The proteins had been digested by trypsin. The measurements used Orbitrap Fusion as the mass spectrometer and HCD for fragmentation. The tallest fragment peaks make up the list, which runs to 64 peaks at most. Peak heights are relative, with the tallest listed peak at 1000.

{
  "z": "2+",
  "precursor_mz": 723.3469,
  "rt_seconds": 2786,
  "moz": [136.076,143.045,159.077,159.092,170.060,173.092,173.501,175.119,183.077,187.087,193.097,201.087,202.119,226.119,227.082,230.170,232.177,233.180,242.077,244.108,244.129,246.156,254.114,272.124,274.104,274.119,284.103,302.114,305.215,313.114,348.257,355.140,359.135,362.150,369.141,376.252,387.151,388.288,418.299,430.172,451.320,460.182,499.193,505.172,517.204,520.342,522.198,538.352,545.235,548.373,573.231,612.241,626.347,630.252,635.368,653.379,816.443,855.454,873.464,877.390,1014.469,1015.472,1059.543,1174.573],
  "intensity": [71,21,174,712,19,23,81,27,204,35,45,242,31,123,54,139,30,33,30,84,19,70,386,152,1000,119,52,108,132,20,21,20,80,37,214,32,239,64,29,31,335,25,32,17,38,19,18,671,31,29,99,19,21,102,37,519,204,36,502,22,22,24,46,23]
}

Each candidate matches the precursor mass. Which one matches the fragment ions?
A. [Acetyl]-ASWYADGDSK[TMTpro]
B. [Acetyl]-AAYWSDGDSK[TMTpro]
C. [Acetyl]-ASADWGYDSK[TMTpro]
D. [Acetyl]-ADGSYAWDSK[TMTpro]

C, sequence [Acetyl]-ASADWGYDSK[TMTpro]. Matched b and y fragment ions: 5 for A, 3 for B, 12 for C and 3 for D.

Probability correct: 99%
Peak labels: 274.104 int. SAD, 159.092 W immonium, 538.352 y2, 653.379 y3, 873.464 y5, 254.114 b3-H2O, 451.320 y1, 201.087 b2, 387.151 b4, 369.141 b4-H2O, 183.077 b2-H2O, 816.443 y4, 159.077 int. SA, 272.124 b3, 305.215 cleaved tag, 274.119 int. DW-CO, 302.114 int. DW, 630.252 b6, 573.231 b5, 244.108 int. WG, 359.135 int. DWG, 136.076 Y immonium, 1059.543 y6, 635.368 y3-H2O, 855.454 y5-H2O, 430.172 int. ADWG, 545.235 a5, 460.182 int. SADW, 1174.573 y7, 173.092 a2, 520.342 y2-H2O, 612.241 b6-H2O, 244.129 a3, 522.198 int. DWGY